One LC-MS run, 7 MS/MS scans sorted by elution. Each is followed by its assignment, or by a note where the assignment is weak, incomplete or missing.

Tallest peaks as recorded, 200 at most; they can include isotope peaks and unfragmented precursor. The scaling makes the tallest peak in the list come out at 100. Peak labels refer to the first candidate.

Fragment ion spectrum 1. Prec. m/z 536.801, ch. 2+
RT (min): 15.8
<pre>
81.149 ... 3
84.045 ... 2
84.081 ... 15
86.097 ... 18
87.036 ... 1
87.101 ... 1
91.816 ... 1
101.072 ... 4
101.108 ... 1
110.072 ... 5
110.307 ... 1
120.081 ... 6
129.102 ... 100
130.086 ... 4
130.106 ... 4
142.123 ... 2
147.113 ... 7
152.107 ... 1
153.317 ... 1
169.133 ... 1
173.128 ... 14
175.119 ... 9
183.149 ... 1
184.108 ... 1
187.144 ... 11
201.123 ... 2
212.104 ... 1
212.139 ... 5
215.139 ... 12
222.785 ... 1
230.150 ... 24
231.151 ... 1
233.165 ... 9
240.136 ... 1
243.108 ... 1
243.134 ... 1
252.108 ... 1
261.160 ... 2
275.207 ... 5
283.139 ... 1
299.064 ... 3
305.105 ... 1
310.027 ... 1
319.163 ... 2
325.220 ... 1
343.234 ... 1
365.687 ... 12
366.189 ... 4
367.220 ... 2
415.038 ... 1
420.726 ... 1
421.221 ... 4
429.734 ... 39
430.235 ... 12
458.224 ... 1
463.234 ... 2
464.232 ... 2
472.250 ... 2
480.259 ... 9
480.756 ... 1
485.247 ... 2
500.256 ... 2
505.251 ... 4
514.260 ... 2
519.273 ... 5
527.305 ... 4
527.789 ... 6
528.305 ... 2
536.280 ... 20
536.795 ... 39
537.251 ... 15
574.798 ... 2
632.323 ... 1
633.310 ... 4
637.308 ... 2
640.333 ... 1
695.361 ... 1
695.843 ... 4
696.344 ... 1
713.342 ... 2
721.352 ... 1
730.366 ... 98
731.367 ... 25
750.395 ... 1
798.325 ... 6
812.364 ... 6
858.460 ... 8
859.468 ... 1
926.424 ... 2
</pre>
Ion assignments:
y1 175.119
y4 519.273
y5 633.310
y6 730.366
y6++ 365.687
y7 858.460
y7++ 429.734
y8++ 480.259
b2 215.139
b3 343.234
y6-NH3 713.342
y7-NH3++ 421.221
b3-H2O 325.220
a2 187.144
int PN-CO 184.108
int PN 212.104
int TK-H2O 212.139
int TK 230.150
int PNA 283.139
imm. K-NH3 84.081
imm. L/I 86.097
imm. K 101.108
imm. L/I isotope 87.101
int TK isotope 231.151
y6++ isotope 366.189
y7++ isotope 430.235
y8++ isotope 480.756
y6 isotope 731.367
y7 isotope 859.468
Top hit: LTKPNAC[Carbamidomethyl]IR, probability 0.95

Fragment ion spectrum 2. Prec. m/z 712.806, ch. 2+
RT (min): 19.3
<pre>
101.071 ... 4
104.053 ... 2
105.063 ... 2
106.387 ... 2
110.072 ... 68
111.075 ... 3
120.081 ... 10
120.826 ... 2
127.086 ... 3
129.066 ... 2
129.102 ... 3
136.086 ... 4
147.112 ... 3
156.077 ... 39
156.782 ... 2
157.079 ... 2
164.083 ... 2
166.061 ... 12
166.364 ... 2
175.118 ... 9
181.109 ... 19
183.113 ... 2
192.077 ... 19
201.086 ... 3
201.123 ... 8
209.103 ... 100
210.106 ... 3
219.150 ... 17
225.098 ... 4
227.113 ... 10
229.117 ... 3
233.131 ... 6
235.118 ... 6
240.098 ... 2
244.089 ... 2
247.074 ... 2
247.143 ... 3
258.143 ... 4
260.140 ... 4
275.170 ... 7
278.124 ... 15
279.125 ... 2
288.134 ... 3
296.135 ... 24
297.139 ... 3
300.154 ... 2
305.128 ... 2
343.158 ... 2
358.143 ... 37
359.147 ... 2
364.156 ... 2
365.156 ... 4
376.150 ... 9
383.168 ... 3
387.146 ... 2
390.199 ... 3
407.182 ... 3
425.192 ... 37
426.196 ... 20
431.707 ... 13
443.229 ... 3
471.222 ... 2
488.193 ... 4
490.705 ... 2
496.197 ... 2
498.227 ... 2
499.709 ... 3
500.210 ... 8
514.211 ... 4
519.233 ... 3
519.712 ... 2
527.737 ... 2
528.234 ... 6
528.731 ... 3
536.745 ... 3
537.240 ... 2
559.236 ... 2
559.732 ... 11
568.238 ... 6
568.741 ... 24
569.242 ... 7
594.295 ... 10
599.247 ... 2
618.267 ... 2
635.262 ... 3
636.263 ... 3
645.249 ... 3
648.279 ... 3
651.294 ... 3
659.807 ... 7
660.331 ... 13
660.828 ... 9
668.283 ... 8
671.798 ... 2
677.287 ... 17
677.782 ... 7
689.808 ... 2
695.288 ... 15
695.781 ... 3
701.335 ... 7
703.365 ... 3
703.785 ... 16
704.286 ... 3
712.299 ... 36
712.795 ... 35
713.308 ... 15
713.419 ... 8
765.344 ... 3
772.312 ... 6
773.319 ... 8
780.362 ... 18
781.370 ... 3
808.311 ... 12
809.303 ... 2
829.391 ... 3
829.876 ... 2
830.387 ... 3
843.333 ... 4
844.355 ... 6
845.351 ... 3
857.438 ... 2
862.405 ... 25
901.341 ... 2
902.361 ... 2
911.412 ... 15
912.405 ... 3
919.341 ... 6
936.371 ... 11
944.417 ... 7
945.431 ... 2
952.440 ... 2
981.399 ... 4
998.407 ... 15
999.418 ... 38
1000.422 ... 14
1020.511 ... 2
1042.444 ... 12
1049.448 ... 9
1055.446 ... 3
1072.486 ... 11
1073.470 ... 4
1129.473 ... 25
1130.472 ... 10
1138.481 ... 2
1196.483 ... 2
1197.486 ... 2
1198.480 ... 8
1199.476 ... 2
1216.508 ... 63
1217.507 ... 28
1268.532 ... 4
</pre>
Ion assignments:
y1 175.118
y5 594.295
y7 780.362
y8 911.412
y9 1042.444
y10 1129.473
y11 1216.508
y12++ 677.287
b2 209.103
b3 296.135
b4 383.168
b5 514.211
b6 645.249
y11-H2O 1198.480
y12-H2O++ 668.283
b3-H2O 278.124
b4-H2O 365.156
b5-H2O 496.197
a2 181.109
int HS 225.098
imm. Q 101.071
imm. M 104.053
imm. H 110.072
imm. F 120.081
imm. H isotope 111.075
b2 isotope 210.106
b3-H2O isotope 279.125
b3 isotope 297.139
y7 isotope 781.370
y10 isotope 1130.472
y11-H2O isotope 1199.476
y11 isotope 1217.507
Top hit: AHSSMMGEGFSQR, probability 0.98

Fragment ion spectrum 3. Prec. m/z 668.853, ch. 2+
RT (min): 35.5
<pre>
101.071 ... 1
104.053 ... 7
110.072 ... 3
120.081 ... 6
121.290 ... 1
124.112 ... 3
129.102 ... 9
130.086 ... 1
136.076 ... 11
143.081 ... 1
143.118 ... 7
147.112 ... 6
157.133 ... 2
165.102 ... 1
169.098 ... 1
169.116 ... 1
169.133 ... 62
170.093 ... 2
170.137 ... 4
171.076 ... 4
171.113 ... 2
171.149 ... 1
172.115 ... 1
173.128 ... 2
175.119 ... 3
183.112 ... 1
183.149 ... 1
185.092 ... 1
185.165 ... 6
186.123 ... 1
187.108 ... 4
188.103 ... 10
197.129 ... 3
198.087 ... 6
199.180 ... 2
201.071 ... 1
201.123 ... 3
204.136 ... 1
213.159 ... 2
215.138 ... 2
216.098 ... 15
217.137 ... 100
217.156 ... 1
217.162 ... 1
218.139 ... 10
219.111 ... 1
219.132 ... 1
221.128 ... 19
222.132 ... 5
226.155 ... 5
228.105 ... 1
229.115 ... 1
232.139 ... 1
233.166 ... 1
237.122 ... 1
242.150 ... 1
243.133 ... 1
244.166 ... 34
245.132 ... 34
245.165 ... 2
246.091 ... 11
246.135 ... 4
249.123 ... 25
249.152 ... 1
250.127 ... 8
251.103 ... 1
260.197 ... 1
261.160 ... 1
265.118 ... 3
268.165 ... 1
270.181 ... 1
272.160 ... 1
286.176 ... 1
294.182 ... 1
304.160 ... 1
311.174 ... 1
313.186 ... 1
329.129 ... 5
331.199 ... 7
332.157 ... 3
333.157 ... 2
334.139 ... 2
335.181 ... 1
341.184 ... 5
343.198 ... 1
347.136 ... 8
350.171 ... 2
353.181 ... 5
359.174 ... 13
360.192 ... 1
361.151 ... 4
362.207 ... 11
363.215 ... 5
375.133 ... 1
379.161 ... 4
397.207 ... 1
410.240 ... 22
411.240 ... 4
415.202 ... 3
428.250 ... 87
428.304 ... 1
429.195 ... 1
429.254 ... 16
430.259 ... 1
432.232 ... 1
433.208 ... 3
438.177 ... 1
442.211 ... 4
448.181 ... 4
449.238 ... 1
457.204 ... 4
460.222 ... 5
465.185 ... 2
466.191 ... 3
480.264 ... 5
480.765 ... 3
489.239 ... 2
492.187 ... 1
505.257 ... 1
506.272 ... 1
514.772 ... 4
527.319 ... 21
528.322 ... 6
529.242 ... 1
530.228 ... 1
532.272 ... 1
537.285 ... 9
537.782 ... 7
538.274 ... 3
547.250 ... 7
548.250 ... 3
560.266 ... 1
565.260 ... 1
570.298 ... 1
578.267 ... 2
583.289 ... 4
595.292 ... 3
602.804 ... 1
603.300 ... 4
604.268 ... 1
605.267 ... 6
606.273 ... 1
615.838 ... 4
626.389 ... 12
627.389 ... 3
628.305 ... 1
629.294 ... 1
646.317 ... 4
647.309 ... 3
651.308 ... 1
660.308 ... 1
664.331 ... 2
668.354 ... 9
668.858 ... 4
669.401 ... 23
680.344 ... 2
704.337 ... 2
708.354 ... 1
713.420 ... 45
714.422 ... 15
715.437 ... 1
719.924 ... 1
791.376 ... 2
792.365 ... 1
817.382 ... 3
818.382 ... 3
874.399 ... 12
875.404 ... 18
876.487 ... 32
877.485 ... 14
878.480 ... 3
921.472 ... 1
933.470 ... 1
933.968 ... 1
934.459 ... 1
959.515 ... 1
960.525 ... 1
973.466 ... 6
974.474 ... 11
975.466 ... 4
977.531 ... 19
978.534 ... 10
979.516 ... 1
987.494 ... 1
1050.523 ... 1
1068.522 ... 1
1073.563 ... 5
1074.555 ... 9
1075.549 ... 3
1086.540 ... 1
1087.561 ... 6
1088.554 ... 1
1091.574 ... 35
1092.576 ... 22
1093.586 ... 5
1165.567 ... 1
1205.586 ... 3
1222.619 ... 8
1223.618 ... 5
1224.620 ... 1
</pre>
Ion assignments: none made
Top hit: unknown

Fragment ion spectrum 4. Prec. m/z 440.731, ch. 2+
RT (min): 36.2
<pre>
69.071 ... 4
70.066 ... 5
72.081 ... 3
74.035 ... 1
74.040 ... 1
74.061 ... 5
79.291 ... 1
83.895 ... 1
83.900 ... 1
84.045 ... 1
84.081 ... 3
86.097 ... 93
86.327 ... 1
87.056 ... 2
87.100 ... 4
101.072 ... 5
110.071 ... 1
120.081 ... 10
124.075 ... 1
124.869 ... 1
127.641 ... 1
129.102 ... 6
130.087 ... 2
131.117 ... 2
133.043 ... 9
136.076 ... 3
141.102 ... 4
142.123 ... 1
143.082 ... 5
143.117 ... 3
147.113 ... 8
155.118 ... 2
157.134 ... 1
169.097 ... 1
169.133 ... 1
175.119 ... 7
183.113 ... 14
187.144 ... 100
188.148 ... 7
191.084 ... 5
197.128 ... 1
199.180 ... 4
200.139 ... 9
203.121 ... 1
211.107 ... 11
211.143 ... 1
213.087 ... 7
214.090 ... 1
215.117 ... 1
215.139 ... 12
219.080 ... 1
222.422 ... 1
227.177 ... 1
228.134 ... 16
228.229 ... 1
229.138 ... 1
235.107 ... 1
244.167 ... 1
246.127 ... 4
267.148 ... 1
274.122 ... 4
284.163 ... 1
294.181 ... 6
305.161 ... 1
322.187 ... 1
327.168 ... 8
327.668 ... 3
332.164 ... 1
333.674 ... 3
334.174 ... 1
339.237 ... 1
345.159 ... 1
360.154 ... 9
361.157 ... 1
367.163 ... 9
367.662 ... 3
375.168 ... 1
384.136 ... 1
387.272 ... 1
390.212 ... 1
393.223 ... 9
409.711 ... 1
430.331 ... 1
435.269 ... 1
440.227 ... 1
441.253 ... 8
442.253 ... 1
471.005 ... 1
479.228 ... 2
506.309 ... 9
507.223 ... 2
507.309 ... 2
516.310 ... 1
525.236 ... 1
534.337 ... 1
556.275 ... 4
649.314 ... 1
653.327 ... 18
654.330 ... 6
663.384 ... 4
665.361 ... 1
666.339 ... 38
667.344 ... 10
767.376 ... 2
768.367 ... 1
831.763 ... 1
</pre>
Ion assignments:
y1 147.113
y2 294.181
y4 556.275
y5 653.327
y5++ 327.168
y6 767.376
b2 228.134
y1-H2O 129.102
y1-NH3 130.087
b2-NH3 211.107
a2 200.139
int PDF 360.154
int PDFF 507.223
imm. P 70.066
imm. K-NH3 84.081
imm. L/I 86.097
imm. N 87.056
imm. F 120.081
imm. L/I isotope 87.100
b2 isotope 229.138
y5++ isotope 327.668
int PDF isotope 361.157
y5 isotope 654.330
Top hit: INPDFFK, probability 0.80

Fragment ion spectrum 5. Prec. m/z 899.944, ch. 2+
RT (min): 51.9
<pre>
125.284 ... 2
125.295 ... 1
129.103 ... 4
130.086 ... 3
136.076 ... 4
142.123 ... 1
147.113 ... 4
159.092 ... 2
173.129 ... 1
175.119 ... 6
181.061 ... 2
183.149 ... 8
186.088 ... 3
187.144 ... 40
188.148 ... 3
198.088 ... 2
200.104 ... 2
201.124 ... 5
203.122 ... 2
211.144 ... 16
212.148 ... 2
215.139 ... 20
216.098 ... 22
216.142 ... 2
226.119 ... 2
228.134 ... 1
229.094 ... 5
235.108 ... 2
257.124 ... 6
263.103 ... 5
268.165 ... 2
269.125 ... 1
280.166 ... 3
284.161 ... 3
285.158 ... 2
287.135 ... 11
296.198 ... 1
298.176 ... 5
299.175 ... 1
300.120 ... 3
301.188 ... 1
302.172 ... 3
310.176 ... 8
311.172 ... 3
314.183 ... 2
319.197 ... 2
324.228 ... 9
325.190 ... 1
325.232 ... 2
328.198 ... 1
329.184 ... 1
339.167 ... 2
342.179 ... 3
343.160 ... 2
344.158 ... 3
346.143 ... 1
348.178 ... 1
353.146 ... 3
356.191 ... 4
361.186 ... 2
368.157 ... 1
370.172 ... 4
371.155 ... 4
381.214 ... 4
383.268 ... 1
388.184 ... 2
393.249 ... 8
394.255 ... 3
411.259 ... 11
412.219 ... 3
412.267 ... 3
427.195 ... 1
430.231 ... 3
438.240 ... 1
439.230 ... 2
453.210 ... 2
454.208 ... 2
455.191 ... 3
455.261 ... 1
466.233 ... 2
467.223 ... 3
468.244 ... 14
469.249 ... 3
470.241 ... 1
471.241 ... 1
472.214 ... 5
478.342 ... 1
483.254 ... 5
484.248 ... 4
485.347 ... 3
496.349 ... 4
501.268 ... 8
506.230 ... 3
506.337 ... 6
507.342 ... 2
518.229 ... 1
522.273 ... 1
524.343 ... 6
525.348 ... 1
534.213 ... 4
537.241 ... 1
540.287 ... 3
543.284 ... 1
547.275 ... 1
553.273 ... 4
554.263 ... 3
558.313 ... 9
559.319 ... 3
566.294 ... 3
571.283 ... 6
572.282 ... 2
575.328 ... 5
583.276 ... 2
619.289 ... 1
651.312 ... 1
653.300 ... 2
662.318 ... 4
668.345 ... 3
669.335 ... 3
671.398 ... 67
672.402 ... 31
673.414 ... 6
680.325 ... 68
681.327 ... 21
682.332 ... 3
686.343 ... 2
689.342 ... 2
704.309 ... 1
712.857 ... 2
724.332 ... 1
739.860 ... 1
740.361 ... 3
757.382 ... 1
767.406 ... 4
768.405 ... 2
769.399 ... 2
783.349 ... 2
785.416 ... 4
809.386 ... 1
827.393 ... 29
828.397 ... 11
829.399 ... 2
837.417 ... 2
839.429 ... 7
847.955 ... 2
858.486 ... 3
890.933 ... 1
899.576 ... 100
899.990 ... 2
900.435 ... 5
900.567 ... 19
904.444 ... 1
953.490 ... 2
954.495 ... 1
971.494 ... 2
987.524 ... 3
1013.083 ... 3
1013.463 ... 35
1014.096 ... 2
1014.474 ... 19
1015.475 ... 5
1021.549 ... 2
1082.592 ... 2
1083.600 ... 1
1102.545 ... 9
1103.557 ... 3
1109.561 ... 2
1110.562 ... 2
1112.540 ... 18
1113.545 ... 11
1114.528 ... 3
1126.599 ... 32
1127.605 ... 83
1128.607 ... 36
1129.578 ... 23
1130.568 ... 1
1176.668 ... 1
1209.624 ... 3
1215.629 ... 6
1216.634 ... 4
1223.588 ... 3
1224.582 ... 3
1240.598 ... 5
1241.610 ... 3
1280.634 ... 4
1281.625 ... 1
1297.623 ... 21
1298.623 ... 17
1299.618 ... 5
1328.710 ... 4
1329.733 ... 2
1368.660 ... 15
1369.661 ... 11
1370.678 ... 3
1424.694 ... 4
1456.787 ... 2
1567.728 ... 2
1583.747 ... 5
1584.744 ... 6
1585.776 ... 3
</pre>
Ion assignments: none made
Top hit: none found

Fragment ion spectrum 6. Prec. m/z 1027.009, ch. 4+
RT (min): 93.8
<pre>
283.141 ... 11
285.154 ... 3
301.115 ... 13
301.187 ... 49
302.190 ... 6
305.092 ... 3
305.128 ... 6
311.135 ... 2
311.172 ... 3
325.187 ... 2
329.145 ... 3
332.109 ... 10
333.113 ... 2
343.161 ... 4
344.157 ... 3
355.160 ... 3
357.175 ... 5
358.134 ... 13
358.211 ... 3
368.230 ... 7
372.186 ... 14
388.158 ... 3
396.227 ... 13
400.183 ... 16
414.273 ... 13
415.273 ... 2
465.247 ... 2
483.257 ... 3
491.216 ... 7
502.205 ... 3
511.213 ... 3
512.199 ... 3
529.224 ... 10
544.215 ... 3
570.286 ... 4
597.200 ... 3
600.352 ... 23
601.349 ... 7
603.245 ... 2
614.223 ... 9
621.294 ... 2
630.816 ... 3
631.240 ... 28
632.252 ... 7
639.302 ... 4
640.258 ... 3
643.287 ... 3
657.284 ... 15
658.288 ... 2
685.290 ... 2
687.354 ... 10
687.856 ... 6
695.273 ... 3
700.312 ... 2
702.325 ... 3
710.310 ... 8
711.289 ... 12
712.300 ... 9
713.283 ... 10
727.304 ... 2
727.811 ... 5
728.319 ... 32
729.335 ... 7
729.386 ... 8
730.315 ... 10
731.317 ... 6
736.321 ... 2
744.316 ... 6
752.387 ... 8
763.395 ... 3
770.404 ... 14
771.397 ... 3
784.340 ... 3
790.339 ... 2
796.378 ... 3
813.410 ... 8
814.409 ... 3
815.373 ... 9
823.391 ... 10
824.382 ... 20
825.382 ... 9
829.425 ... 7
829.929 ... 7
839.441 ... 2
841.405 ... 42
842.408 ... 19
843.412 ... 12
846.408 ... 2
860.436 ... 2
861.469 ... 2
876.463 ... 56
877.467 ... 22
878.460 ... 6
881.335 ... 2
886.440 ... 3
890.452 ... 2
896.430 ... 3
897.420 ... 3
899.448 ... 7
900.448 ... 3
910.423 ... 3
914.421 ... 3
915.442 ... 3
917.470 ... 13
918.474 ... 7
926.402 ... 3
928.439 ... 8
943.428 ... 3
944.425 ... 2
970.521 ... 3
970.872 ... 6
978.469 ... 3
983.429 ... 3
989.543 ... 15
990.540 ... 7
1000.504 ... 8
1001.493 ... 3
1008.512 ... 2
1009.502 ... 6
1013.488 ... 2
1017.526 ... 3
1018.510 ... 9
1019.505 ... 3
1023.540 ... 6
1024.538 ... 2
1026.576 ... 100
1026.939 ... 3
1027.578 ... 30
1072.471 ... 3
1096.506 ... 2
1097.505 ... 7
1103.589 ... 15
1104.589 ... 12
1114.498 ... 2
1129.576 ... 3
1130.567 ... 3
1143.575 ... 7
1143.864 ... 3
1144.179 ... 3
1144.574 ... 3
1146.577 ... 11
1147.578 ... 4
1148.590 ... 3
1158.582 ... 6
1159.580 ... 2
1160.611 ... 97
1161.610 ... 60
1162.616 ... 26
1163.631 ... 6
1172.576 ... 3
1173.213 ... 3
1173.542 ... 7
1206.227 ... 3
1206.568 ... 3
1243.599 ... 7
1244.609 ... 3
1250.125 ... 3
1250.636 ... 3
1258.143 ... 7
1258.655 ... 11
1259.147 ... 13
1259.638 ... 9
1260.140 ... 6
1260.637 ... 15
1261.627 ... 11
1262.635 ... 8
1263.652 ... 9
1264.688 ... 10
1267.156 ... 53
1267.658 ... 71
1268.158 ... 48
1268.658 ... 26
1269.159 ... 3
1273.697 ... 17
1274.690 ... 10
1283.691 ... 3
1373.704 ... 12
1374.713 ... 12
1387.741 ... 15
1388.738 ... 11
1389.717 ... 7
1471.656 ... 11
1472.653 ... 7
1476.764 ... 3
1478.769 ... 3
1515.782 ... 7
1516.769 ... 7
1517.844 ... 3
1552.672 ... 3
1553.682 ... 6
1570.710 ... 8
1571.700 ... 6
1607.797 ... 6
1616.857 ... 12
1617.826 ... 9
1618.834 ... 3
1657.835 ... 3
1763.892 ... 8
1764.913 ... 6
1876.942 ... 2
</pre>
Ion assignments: none made
Top hit: unassigned

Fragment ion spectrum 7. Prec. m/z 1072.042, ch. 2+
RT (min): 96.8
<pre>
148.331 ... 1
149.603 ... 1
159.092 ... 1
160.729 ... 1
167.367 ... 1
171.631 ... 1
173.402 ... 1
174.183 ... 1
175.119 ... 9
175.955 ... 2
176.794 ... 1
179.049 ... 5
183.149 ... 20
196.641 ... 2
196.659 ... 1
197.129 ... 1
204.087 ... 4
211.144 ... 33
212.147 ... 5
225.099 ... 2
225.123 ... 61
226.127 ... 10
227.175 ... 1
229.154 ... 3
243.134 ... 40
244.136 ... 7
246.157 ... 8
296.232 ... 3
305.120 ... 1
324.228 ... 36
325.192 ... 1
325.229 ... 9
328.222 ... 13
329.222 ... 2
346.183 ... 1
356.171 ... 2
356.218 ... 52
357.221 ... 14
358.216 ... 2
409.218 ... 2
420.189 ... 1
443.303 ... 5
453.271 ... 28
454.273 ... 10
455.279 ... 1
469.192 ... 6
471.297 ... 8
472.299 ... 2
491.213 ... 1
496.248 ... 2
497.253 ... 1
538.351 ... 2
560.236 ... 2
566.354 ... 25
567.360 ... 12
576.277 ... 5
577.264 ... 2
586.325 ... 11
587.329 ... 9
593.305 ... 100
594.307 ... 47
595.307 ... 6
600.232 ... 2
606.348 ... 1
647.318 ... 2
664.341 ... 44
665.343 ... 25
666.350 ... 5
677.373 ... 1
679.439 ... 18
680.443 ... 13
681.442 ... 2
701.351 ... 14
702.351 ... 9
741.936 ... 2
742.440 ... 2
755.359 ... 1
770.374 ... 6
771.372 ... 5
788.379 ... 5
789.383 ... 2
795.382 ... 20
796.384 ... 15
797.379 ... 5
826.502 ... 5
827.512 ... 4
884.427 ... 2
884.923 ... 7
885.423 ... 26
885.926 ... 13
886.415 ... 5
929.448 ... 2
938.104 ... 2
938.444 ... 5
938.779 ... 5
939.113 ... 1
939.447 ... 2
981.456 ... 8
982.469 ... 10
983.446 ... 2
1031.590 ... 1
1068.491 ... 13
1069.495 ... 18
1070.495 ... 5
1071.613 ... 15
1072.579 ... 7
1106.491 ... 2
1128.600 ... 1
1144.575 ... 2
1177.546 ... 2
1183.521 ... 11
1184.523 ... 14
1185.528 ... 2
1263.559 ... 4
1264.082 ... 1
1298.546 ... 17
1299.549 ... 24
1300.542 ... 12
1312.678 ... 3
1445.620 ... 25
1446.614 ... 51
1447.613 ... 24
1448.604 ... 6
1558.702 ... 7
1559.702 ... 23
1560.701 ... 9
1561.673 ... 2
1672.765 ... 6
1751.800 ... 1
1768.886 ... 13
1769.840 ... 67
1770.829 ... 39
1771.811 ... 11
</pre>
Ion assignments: none made
Top hit: unknown

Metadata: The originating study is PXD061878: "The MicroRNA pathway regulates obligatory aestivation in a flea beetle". Organism of origin: Psylliodes chrysocephalus. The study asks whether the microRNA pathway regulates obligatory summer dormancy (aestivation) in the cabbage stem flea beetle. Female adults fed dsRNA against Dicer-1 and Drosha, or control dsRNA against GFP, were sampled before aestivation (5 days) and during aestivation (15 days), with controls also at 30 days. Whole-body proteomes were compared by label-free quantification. Recorded for this sample: material: whole body, adult females (pool of 4). Cleavage enzyme: trypsin. The instrument was Q Exactive, and the fragmentation method was HCD.